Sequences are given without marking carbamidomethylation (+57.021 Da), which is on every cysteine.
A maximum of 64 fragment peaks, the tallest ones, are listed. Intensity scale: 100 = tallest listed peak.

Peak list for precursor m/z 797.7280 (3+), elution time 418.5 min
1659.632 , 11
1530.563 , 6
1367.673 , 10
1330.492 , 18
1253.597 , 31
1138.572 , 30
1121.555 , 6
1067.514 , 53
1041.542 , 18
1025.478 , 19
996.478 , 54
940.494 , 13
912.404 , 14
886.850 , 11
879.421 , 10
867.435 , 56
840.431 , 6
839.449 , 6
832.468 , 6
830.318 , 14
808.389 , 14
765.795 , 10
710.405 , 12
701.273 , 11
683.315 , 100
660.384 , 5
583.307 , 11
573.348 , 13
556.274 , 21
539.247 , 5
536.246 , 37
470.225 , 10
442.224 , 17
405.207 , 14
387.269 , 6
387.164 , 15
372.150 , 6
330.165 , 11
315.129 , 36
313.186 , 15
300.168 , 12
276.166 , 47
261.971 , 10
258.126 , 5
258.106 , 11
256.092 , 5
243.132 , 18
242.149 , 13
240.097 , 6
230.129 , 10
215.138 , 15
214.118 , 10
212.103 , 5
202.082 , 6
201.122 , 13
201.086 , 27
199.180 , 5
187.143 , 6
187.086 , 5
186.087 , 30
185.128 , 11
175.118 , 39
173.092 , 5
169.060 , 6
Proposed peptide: ALQENPDSGILWAEAIFMETR, probability 0.99
Mods: none
Molecular formula: C106H163N27O34S
Calculated monoisotopic mass: 2390.1576 Da
Precursor error: +1.9 ppm
Explained intensity: 63%
Bonds covered: 15 of 20
Protein match: Pre-mRNA-processing factor 6 (TRIADDRAFT_51004, B3SA80)
Location: 791-811
Order not fixed by the main ion series: A1-L2, P6-G9, A15-I16
Peak annotations: 683.315 [y5], 867.435 [y7], 996.478 [y8], 1067.514 [y9], 276.166 [y2], 175.118 [y1], 536.246 [y4], 1253.597 [y10], 1138.572 [b11], 201.086 [internal AE], 556.274 [b5], 1025.478 [b10], 442.224 [b4], 387.164 [internal WAE], 313.186 [b3], 912.404 [b9], 405.207 [y3], 242.149 [internal LQ], 300.168 [internal LW], 258.106 [internal QE], 583.307 [internal PDSGIL], 185.128 [b2], 470.225 [internal PDSGI], 372.150 [internal QEN], 240.097 [internal QE-18], 539.247 [b5-17], 212.103 [internal NP], 173.092 [internal AE-28]

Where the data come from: The sample derives from Trichoplax sp. H2. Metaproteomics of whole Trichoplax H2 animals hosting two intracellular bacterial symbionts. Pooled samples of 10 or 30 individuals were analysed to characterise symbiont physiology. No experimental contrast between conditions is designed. The sample: material: whole animals. Protease used: trypsin. The instrument was Q Exactive, and the fragmentation method was HCD.